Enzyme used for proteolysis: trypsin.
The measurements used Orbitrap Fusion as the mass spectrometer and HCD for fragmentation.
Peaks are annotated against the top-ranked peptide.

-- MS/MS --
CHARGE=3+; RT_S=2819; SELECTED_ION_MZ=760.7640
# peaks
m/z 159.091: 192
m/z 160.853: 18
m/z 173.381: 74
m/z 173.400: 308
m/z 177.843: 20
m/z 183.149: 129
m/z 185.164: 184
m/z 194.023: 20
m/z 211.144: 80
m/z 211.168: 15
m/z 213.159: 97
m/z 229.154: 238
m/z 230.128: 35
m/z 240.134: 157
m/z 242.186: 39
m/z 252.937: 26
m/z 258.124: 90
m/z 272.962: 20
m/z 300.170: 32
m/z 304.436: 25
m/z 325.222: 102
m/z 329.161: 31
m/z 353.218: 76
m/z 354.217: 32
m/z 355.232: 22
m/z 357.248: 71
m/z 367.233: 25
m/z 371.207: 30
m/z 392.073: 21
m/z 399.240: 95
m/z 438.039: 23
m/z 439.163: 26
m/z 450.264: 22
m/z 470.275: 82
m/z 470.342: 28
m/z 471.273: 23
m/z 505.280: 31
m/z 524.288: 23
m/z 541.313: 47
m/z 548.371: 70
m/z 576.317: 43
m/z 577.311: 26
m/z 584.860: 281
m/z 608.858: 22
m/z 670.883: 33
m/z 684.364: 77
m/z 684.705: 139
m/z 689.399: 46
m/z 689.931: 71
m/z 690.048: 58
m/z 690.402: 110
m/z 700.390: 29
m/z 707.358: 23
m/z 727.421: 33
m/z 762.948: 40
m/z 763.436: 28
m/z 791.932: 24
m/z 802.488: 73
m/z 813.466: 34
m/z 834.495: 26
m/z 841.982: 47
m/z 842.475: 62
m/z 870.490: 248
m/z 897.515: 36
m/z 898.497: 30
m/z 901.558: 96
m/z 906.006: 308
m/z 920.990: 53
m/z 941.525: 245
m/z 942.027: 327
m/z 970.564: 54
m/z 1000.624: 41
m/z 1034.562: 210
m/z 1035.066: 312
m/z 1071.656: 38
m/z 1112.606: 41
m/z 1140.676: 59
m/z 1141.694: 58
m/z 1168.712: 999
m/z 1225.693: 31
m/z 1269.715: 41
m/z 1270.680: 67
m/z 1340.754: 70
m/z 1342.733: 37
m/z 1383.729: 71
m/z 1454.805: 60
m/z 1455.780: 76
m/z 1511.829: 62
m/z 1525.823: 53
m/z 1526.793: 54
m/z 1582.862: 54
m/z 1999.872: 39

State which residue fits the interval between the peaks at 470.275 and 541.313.
A difference of 71.038 is observed; it matches alanine (A), residue mass 71.037.

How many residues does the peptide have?
A total of 22 residues.

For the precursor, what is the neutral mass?
M = (m/z − 1.00728) × 3 = 2279.270 Da.

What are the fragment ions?
159.091	imm. W
185.164	a2+
211.144	y2-H2O+
213.159	b2+
229.154	y2+
329.161	WAA internal
357.248	y3+
371.207	LWA internal
399.240	b3+
470.275	b4+
541.313	b5+
670.883	y12++
690.048	y20+++
727.421	y13++
762.948	y14++
813.466	y15++
841.982	y16++
870.490	y17++
906.006	y18++
941.525	y19++
942.027	y19++ isotope
970.564	y8+
1034.562	y20++
1035.066	y20++ isotope
1140.676	y10+
1269.715	y11+
1340.754	y12+

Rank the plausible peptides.
VLWAAGGTAIAEGISHYILKPL
Conf.: 99%